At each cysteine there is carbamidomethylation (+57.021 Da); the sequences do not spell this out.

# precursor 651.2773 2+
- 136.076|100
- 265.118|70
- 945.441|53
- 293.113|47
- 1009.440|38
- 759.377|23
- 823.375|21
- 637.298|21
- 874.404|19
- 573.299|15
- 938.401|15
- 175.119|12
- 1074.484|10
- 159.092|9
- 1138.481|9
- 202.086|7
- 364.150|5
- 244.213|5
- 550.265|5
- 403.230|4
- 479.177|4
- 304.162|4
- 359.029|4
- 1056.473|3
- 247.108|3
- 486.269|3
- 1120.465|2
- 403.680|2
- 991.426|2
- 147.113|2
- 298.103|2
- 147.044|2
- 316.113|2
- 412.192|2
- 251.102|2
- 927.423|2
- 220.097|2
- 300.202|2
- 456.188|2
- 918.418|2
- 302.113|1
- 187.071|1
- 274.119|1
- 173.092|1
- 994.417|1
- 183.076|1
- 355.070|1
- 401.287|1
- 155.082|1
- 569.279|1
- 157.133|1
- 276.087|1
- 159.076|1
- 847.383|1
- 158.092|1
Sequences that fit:
  YEADWSM[Oxidation]VER, 99%
Modifications: oxidation on M7 | Chemical formula: C56H80N14O20S | Monoisotopic mass: 1300.5394 Da | Precursor mass error: +0.5 ppm | Share of listed intensity explained: 91% | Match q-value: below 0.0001 | Source protein: phosphoglycerate mutase (2,3-diphosphoglycerate-independent) (EHI_050940, C4LTW4) | Position in protein: 213-222 | Taxon: Entamoeba histolytica | Residues whose order the peaks leave open: none
Peak labels: 136.076: immonium Y; 158.092: y1-17; 159.076: int AD-28; 159.092: immonium W; 175.119: y1; 187.071: int AD; 265.118: a2; 274.119: int WS; 293.113: b2; 298.103: int EAD-18; 302.113: int DW; 304.162: y2; 316.113: int EAD; 364.150: b3; 403.230: y3; 403.680: y6-17^2; 412.192: y6^2; 479.177: b4; 486.269: y4-64; 550.265: y4; 573.299: y5-64; 637.298: y5; 759.377: y6-64; 823.375: y6; 874.404: y7-64; 938.401: y7; 945.441: y8-64; 991.426: y8-18; 1009.440: y8; 1074.484: y9-64; 1120.465: y9-18; 1138.481: y9

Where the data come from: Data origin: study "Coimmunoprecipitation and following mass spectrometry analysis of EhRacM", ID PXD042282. This one is from Entamoeba histolytica HM-1:IMSS. Conditions of this sample: strain: HM-1:IMSS; material: trophozoites; genotype: HA-EhRacM overexpression; treatment: DSP crosslinking; medium: BIS medium; extract: anti-HA co-immunoprecipitation eluate. The proteins had been digested by trypsin. Instrument: Orbitrap Fusion Lumos.